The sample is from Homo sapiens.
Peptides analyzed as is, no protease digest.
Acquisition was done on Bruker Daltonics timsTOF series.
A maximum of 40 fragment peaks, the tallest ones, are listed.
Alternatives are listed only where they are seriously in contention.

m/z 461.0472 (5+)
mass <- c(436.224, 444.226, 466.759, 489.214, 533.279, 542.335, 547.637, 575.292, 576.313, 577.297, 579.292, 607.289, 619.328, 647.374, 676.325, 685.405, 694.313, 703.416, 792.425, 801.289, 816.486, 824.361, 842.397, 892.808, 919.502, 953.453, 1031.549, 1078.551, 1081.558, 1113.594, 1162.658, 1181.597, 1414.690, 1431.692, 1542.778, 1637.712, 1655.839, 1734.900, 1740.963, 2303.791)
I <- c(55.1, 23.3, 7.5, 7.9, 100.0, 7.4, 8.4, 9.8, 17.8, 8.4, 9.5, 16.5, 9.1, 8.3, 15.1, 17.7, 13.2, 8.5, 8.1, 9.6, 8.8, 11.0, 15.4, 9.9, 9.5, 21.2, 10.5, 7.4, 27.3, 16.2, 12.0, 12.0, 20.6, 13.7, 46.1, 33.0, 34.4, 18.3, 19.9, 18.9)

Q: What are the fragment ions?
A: y4 at 533.28, y3 at 436.22, b12 at 1542.78, b13 at 1655.84, b8 at 1081.56, b3 at 444.23, b7 at 953.45, b11 at 1414.69, b4 at 607.29, b5-H2O at 676.33, b5 at 694.31, a4 at 579.29

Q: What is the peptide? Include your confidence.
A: TRWYSMKKTTMKIIPFNR [0.99]

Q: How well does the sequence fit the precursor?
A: Computed m/z 461.0530, giving -12.6 ppm error.

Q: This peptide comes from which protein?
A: Fibrinogen gamma chain (FGG, P02679), residues 400 to 417.

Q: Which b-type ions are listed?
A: b3, b4, b5, b7, b8, b11, b12 and b13.

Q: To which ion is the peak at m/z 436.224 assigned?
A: m/z 436.224 is y3: the last 3 residues (FNR), charge 1+.